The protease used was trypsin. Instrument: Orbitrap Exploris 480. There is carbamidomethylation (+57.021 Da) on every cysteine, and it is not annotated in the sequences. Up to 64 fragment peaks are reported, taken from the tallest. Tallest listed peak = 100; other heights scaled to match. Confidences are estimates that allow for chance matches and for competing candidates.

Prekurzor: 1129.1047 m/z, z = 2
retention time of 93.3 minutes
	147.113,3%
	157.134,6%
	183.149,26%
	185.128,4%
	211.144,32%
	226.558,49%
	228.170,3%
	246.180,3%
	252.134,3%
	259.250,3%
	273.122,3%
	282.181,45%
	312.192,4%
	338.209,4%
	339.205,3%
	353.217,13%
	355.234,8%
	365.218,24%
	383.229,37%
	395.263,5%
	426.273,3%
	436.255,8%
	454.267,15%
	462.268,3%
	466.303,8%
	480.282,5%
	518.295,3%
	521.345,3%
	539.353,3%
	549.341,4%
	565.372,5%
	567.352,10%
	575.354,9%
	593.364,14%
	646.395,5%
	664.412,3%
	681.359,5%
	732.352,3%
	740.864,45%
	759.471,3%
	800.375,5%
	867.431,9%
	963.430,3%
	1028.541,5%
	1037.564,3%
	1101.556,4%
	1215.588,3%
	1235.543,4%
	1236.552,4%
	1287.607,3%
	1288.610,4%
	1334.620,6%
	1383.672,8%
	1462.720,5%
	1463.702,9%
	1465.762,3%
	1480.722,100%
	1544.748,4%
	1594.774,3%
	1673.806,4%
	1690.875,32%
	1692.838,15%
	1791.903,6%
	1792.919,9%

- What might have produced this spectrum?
  - AIPLATPVPPANTFWYNSAVK (secure)

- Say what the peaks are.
  147.11 -> y1 | 157.13 -> a2 | 185.13 -> b2 | 228.17 -> y2-H2O | 246.18 -> y2 | 282.18 -> b3 | 365.22 -> internal VPPA | 383.23 -> internal PLAT | 395.26 -> b4 | 466.30 -> b5 | 480.28 -> internal PLATP | 518.30 -> y5 | 539.35 -> a6 | 549.34 -> b6-H2O | 567.35 -> b6 | 646.40 -> b7-H2O | 664.41 -> b7 | 681.36 -> y6 | 867.43 -> y7 | 1028.54 -> y19-NH3++ | 1690.88 -> y15 | 1791.90 -> y16 | 1792.92 -> y16 isotope

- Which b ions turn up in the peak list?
  b2, b3, b4, b5, b6 and b7.

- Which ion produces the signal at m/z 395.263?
  m/z 395.263, ion b4, the first 4 residues (AIPL), charge 1+.

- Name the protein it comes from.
  ABC transporter substrate-binding protein (ENT77_00740, A0A7C4RUY2, Fervidobacterium thailandense), residues 362 to 382 (not unique: other genes encoding it, 1).